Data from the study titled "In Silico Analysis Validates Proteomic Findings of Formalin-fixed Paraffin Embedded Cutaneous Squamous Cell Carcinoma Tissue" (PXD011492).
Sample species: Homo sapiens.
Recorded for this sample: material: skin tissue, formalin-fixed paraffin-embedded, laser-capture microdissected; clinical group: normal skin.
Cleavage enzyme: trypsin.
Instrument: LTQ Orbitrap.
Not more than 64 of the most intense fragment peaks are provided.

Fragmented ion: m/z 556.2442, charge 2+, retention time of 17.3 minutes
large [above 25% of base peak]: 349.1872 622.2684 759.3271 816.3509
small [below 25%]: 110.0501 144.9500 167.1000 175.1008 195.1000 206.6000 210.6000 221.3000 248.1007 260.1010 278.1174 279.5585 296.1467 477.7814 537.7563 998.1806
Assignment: ASHGHSADSSR
ID confidence: very likely, 90%
Elemental formula: C42H66N18O18 | Monoisotopic mass: 1110.4802 Da | Bond coverage: 4 of 10 | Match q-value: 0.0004 | From protein: Filaggrin (FLG, P20930) | Order not shown by the fragments: A1-H3, S6-D8, S9-R11
Peak labels: {"y3": 349.19, "y6": 622.27, "y7": 759.33, "y8": 816.35}